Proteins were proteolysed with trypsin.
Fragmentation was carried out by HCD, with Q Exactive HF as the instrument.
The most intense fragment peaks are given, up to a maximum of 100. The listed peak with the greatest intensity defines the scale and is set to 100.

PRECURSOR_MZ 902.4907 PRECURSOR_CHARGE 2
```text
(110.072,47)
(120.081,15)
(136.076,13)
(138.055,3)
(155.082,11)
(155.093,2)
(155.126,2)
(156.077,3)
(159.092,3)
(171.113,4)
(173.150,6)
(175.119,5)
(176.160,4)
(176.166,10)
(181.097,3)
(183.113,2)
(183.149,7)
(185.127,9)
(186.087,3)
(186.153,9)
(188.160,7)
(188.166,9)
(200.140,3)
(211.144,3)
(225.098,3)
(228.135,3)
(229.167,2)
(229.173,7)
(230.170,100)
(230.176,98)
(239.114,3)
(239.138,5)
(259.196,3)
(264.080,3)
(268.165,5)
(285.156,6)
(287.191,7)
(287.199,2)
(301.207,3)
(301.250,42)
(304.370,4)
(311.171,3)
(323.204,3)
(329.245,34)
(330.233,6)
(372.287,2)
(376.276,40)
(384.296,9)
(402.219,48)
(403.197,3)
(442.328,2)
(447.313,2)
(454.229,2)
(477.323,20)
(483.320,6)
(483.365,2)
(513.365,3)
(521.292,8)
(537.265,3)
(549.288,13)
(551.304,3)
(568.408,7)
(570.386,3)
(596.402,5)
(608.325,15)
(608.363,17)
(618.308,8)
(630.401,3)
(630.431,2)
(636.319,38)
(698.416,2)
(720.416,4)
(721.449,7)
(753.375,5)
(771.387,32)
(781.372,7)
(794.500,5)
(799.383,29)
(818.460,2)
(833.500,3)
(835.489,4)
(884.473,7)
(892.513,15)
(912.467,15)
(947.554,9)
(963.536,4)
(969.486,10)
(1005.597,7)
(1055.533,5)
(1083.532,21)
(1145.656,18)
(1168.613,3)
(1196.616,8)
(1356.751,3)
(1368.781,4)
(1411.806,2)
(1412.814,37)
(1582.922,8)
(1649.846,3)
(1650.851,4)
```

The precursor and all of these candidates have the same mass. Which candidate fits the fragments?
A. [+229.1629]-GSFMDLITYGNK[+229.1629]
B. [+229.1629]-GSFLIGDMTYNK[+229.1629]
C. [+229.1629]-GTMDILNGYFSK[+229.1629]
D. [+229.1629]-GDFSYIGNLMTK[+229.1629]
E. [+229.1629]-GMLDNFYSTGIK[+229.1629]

D, namely [+229.1629]-GDFSYIGNLMTK[+229.1629].

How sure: secure, 99%
Peak assignments: 230.170 (cleaved tag), 402.219 (b2), 376.276 (y1), 636.319 (b4), 771.387 (a5), 799.383 (b5), 1083.532 (b8), 477.323 (y2), 608.363 (y3), 892.513 (y6), 120.081 (imm. F), 608.325 (a4), 912.467 (b6), 549.288 (b3), 136.076 (imm. Y), 969.486 (b7), 618.308 (b4-H2O), 521.292 (a3), 1196.616 (b9), 781.372 (b5-H2O), 287.191 (b1), 884.473 (a6), 721.449 (y4), 1005.597 (y7), 285.156 (int(IGN)), 1055.533 (a8), 835.489 (y5), 259.196 (a1), 1168.613 (a9), 818.460 (y5-NH3)